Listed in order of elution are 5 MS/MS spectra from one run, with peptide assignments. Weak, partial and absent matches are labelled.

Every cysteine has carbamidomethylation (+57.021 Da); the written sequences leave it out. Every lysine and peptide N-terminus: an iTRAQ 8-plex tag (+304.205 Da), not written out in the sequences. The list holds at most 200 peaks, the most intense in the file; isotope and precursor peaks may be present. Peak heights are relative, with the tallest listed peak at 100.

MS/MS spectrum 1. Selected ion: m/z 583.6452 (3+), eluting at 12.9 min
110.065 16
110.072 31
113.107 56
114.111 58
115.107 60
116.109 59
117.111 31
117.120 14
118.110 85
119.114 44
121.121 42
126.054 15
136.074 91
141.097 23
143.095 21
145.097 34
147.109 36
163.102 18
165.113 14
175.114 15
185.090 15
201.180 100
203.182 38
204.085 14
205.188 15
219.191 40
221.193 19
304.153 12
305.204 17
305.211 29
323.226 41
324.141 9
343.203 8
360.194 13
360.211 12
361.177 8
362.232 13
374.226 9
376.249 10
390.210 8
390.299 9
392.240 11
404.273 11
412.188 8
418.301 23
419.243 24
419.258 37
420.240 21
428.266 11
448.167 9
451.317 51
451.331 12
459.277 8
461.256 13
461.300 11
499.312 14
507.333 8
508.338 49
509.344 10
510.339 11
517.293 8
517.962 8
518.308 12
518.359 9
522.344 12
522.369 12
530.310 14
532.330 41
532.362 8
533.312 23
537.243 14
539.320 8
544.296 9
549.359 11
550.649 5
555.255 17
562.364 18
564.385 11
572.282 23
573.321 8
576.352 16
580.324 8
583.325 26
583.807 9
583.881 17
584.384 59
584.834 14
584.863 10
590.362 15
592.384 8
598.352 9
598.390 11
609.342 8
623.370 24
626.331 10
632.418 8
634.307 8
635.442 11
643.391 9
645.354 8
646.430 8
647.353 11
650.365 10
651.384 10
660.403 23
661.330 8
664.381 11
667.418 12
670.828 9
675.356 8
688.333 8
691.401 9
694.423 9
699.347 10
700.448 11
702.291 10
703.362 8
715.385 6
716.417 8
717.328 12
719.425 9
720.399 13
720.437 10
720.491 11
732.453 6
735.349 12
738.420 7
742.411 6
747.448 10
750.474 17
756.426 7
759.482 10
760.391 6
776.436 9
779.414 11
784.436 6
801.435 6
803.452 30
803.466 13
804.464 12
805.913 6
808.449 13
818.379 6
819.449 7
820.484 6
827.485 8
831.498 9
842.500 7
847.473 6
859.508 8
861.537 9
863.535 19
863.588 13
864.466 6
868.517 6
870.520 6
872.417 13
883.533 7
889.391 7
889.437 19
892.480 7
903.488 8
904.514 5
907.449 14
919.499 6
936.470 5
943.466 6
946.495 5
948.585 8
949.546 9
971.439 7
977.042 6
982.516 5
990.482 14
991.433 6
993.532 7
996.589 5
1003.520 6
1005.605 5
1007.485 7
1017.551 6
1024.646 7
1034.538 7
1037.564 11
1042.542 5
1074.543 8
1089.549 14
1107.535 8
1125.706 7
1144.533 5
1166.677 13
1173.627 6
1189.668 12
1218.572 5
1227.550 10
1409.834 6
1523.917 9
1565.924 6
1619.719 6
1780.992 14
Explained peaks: y3 (360.194) | y5 (572.282) | y6 (735.349) | y8 (907.449) | y9 (990.482) | y10 (1089.549) | b1 (419.258) | b2 (532.330) | b3 (660.403) | b4 (759.482) | b5 (842.500) | y5-NH3 (555.255) | y6-H2O (717.328) | y7-H2O (818.379) | y8-H2O (889.437) | b7-H2O (996.589) | a3 (632.418) | Imm-Y (136.074) | tag reporter (113.107) | tag reporter (114.111) | tag reporter (115.107) | tag reporter (116.109) | tag reporter (117.111) | tag reporter (117.120) | tag reporter (118.110) | tag reporter (119.114) | tag reporter (121.121)
Call: NLQVT(-h2o)ATYPDGQR
Chance of being right: 0.20
Not ruled out: NLQVTAT(-h2o)YPDGQR 0.15

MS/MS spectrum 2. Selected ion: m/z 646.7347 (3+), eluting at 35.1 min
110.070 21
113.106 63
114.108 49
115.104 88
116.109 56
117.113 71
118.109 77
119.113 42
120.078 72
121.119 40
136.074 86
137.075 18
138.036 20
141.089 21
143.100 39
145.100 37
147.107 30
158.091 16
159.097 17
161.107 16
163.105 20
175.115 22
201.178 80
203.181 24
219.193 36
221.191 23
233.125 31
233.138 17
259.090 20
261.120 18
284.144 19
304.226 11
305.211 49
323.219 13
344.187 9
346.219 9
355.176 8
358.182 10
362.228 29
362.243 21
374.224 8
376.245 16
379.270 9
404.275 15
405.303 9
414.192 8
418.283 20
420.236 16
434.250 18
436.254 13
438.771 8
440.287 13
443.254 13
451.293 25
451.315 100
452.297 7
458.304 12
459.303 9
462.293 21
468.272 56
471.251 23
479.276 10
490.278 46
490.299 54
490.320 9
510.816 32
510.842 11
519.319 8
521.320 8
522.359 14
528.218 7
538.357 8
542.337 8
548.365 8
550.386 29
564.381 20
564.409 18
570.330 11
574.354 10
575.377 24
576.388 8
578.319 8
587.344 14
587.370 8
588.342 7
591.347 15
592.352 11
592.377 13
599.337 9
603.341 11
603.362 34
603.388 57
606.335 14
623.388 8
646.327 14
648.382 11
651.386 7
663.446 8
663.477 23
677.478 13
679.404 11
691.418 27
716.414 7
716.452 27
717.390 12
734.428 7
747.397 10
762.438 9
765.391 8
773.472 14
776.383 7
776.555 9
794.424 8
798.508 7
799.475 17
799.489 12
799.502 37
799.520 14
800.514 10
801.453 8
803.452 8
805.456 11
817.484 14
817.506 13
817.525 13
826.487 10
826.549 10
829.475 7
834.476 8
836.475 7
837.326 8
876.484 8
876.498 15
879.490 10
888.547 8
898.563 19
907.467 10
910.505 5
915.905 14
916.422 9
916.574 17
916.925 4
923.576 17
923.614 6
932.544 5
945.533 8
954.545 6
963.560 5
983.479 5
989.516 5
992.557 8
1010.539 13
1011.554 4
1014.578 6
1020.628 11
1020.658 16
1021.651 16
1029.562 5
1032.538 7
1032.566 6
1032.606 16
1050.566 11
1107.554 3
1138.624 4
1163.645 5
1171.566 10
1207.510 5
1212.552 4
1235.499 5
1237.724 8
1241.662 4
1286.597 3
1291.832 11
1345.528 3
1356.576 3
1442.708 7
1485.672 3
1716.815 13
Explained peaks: y1 (451.315) | y2 (550.386) | y3 (663.477) | y4 (826.549) | y5 (923.576) | y5++ (462.293) | y6 (1020.628) | y6++ (510.816) | b1 (362.228) | b2 (490.299) | b3 (603.388) | b4 (716.452) | b5 (817.506) | b6 (916.574) | b5-H2O (799.502) | b6-H2O (898.563) | a3 (575.377) | int PPYLV (570.330) | Imm-Y (136.074) | tag ion (305.211) | tag reporter (113.106) | tag reporter (114.108) | tag reporter (115.104) | tag reporter (116.109) | tag reporter (117.113) | tag reporter (118.109) | tag reporter (119.113) | tag reporter (121.119)
Call: GQLLTVPPYLVK isolated at M+2
Chance of being right: 0.99
Bonds covered: 11 of 11 | Order taken from the database: none

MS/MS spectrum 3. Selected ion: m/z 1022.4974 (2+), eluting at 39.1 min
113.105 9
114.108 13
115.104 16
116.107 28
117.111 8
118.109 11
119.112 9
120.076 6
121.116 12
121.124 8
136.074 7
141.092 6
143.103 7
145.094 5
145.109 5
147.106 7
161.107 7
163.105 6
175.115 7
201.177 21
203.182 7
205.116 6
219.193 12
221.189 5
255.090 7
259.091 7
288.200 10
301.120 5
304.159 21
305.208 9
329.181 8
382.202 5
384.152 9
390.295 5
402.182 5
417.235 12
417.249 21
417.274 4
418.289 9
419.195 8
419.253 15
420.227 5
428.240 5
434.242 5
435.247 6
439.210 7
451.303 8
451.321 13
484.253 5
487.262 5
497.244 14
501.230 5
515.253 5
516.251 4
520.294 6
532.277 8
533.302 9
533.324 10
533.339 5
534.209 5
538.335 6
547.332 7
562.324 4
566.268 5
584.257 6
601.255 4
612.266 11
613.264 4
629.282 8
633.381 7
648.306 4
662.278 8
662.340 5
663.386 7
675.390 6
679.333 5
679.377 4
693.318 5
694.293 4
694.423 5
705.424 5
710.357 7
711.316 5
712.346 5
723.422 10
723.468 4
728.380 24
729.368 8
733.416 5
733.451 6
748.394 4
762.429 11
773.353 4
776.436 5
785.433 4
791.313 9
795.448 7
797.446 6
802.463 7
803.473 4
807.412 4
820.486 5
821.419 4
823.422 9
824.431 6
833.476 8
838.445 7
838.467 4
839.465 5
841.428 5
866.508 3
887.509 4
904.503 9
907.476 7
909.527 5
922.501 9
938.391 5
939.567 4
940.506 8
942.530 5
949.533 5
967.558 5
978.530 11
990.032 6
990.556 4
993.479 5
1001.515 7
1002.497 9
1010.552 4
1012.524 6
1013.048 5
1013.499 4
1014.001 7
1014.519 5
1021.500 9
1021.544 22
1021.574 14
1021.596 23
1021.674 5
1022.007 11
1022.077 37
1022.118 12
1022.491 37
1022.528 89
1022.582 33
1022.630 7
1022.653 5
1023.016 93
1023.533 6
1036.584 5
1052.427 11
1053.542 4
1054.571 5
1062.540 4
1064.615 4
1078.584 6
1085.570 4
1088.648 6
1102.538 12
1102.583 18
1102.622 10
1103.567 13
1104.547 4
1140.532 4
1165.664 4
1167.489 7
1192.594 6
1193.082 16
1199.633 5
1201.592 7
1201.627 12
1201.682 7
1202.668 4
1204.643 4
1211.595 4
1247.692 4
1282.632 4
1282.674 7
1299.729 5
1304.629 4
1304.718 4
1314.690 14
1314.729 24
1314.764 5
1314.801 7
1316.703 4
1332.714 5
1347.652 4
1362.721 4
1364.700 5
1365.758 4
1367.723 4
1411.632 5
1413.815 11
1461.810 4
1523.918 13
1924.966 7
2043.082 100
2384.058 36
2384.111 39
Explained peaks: y1 (175.115) | y2 (288.200) | y3 (417.249) | y4 (532.277) | y5 (679.333) | y8 (993.479) | y8++ (497.244) | y9 (1140.532) | y12 (1411.632) | b1 (419.253) | b2 (520.294) | b3 (633.381) | b4 (762.429) | b5 (833.476) | b6 (904.503) | y4-NH3 (515.253) | p-H2O++ (1013.499) | p-NH3++ (1014.001) | tag reporter (113.105) | tag reporter (114.108) | tag reporter (115.104) | tag reporter (116.107) | tag reporter (117.111) | tag reporter (118.109) | tag reporter (119.112) | tag reporter (121.116)
Call: NTLEAAFNAEFN(deam)EIR
Chance of being right: 0.80

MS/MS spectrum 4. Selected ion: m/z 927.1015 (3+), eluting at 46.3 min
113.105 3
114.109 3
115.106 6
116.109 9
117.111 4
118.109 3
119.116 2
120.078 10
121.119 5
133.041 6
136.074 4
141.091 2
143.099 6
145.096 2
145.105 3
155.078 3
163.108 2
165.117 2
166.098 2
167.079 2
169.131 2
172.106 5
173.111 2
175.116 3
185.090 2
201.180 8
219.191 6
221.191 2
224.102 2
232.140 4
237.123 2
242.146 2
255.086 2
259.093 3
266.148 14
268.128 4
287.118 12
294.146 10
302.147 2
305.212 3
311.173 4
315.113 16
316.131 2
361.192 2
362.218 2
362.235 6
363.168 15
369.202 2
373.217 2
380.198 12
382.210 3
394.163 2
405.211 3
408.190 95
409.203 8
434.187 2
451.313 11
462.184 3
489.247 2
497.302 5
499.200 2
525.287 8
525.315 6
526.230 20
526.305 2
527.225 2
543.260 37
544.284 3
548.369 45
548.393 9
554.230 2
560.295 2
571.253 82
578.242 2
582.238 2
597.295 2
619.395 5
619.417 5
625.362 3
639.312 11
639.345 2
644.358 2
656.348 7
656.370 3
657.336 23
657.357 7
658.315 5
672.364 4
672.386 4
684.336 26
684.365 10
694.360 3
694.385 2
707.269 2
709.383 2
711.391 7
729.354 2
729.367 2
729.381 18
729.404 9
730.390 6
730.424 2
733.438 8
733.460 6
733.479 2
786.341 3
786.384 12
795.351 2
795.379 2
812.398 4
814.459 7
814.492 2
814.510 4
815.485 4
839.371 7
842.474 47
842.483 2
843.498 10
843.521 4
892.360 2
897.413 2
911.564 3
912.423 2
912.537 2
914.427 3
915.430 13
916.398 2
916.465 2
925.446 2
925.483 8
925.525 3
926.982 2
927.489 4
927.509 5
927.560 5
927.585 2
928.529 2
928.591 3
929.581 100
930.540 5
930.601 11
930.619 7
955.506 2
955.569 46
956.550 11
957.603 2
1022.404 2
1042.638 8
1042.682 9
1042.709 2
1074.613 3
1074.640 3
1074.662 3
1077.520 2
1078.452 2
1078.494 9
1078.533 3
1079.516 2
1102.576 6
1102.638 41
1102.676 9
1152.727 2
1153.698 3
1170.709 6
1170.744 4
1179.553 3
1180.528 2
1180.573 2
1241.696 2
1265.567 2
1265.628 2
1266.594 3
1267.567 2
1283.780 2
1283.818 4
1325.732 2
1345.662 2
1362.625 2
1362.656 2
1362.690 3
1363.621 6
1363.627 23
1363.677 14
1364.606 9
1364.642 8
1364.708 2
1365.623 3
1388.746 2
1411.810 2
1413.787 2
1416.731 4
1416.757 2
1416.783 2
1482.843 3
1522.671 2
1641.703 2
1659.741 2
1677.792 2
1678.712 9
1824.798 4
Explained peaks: y1 (175.116) | y2 (232.140) | y3 (361.192) | y4 (489.247) | y6 (657.336) | y7 (786.384) | y8 (915.430) | y9 (1078.494) | y10 (1179.553) | y12 (1363.621) | y15++ (839.371) | y16 (1824.798) | b1 (362.235) | b2 (525.287) | b3 (672.364) | b4 (729.381) | b5 (842.474) | b6 (955.569) | b7 (1102.638) | b10 (1416.731) | y5-NH3 (543.260) | y8-H2O (897.413) | y15-H2O (1659.741) | b4-H2O (711.391) | a2 (497.302) | a7 (1074.640) | a10 (1388.746) | int PGC (315.113) | int TYE (394.163) | int FPGC (462.184) | int PGCPS (499.200) | Imm-Y (136.074) | tag ion (305.212) | tag reporter (113.105) | tag reporter (114.109) | tag reporter (115.106) | tag reporter (116.109) | tag reporter (117.111) | tag reporter (118.109) | tag reporter (119.116) | tag reporter (121.119) | b4 13C (730.390)
Call: GYFGLIFPGCPSTYEEPAQQ(deam)GR
Chance of being right: 0.65
Not ruled out: GYFGLIFPGCPSTYEEPAQ(deam)QGR 0.35

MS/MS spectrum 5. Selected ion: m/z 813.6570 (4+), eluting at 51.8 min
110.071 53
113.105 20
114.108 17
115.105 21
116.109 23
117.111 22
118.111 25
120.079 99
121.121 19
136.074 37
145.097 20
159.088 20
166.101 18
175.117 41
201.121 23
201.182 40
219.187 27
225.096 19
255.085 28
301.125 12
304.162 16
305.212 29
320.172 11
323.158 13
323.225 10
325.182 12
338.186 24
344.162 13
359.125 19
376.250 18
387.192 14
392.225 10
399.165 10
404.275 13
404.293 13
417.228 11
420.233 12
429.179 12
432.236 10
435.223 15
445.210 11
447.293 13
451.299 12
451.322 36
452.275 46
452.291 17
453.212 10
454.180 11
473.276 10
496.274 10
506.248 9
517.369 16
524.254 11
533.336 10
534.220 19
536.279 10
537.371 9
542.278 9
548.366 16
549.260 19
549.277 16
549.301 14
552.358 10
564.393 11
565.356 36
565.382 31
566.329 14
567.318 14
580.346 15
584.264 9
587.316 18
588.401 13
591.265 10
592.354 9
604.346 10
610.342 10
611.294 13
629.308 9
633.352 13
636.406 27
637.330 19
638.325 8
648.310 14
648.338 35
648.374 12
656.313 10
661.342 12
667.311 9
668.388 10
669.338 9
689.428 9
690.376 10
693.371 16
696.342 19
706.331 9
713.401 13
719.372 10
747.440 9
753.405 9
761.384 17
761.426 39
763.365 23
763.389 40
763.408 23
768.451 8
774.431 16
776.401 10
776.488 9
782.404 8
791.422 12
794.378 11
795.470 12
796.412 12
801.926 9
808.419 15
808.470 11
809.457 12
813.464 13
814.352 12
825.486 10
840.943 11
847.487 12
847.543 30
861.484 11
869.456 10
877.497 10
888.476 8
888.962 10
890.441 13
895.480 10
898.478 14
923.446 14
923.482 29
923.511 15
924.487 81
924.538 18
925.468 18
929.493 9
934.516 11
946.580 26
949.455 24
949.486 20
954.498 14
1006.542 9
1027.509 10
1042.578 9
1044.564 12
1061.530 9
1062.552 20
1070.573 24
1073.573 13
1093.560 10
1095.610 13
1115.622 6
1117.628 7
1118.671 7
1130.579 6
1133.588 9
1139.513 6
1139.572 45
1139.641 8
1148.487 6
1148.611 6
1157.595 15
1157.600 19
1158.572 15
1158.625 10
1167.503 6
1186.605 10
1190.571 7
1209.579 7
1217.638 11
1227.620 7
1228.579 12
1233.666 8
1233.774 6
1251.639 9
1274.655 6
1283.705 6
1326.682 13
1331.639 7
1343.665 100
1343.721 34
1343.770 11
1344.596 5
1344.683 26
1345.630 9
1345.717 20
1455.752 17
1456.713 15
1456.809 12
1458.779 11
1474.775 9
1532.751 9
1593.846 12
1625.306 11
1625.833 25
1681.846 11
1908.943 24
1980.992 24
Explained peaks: y1 (175.117) | y5 (549.260) | y6 (648.338) | y7 (761.426) | y8 (924.487) | y9 (1061.530) | y12 (1343.665) | y17 (1908.943) | y21+++ (776.401) | b1 (452.275) | b2 (565.356) | b3 (636.406) | b6 (923.482) | b8 (1157.595) | b11 (1456.713) | y11-H2O (1228.579) | y16-H2O++ (888.476) | y16-NH3++ (888.962) | b8-H2O (1139.572) | a2 (537.371) | a6 (895.480) | int PNAHYL (696.342) | Imm-H (110.071) | Imm-Y (136.074) | tag ion (305.212) | tag reporter (113.105) | tag reporter (114.108) | tag reporter (115.105) | tag reporter (116.109) | tag reporter (117.111) | tag reporter (118.111) | tag reporter (121.121)
Call: FLAGDDFSLADLSHLPNAHYLVTGTDR isolated at M+2
Chance of being right: 0.99
Bonds covered: 14 of 26 | Order taken from the database: G4-D6, F7-S8, L9-A10, L12-L15, P16-A18, T23-D26

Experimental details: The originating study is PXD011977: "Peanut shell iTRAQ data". The sample analysed here came from Arachis hypogaea. Proteomic identification and quantitation of peanut shells under different treatment conditions. Samples were iTRAQ-labelled, pooled into two multiplexed sets, and each set was separated into high-pH reversed-phase fractions analysed by LC-MS/MS. Digest: trypsin. Recorded on TripleTOF 5600.